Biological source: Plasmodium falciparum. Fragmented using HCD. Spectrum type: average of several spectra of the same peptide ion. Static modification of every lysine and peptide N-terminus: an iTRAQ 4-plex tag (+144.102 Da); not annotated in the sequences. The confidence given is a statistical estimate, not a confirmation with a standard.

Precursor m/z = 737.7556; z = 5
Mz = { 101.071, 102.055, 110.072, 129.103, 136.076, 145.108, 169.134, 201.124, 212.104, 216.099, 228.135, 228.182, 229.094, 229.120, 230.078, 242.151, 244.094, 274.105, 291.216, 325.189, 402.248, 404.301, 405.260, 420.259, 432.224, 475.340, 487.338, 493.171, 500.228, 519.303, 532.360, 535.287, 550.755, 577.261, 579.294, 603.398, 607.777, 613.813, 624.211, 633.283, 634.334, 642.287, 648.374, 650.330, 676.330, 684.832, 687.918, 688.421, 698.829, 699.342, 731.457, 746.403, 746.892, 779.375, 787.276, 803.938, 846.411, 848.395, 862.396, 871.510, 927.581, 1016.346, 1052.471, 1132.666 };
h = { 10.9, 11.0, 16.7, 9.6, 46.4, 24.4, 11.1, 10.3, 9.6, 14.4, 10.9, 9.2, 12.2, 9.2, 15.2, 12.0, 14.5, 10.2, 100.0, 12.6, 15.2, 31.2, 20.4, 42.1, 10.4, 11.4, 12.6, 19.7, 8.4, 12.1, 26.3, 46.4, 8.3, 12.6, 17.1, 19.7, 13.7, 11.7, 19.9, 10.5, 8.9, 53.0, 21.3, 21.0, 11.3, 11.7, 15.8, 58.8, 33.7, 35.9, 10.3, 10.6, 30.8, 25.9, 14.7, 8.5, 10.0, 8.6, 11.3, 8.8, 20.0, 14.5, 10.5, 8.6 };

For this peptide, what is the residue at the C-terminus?
K (lysine).

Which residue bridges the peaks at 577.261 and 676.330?
The interval measures 99.069 and matches valine (V), residue mass 99.068.

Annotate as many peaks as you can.
291.216 is y1+ +K | 420.259 is y2+ +E | 535.287 is y3+ +D | 648.374 is y4+ +I | 803.938 is y11++ | 577.261 is b4+ | 676.330 is b5+ +V | 862.396 is b7+ +GE | 500.228 is b8++ +H | 550.755 is b9++ +T | 607.777 is b10++ +N | 402.248 is y2-H2O+ | 642.287 is b11-H3PO4++ | 698.829 is b12-H3PO4++ | 101.071 is imm Q | 102.055 is imm E | 110.072 is imm H | 145.108 is tag ion | 699.342 is b12-H3PO4++ M+1

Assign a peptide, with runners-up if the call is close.
SSEEVGEHTNS[Phospho]IINEDINKDQTDIIDEK
Chance of being right: 0.95
Next best: -

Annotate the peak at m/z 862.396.
The peak at m/z 862.396 is assigned to b7+, which represents the first 7 residues (SSEEVGE), charge 1+.

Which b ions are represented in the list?
b4, b5, b7, b8, b9 and b10.

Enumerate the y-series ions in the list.
y1, y2, y3, y4 and y11.